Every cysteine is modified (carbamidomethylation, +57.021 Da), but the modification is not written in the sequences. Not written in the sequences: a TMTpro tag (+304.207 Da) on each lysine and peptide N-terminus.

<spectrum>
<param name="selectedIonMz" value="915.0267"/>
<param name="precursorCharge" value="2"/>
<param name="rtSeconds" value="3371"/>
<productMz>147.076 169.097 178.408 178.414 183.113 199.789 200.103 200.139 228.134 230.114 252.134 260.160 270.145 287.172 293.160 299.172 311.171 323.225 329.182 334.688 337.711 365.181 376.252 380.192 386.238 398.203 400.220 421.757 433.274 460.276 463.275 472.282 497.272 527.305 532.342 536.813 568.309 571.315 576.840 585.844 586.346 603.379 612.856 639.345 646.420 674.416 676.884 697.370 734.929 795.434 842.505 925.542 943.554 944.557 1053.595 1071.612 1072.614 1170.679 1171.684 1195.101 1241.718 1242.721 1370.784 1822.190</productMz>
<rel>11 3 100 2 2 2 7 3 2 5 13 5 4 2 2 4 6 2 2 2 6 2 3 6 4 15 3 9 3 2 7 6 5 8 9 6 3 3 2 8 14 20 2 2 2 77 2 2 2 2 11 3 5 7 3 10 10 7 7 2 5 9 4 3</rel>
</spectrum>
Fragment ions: 147.076 is y1; 260.160 is y2; 460.276 is y4; 376.252 is b1; 433.274 is b2; 532.342 is b3; 603.379 is b4; 674.416 is b5; 842.505 is b7; 943.554 is b8; 1071.612 is b9; 1170.679 is b10; 1241.718 is b11; 925.542 is b8-H2O; 1053.595 is b9-H2O; 646.420 is a5; 228.134 is GVA internal; 252.134 is PAT-H2O internal; 270.145 is PAT internal; 299.172 is QVA internal; 311.171 is AAPA internal; 329.182 is TQV internal; 398.203 is PATQ internal; 400.220 is ATQV internal; 497.272 is PATQV internal; 568.309 is PATQVA internal; 1072.614 is b9 M+1; 1171.684 is b10 M+1
Leading candidate: AGVAAPATQVAQVTLQ
P(correct): 99%
Chemical formula: C74[13C]7H138N20[15N]2O25
Calculated monoisotopic mass: 1828.0379 Da
Mass error: +0.5 ppm
Share of listed intensity explained: 50%
Cleavages seen: 13 of 15
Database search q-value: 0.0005
Precursor neutral mass: 1828.039 Da
Residues the ladder does not order: P6-A7, V13-T14

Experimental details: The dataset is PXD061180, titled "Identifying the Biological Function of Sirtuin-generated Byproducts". Sample source (organism): Homo sapiens. Digest: trypsin. Spectra were recorded on Orbitrap Fusion Lumos using HCD fragmentation.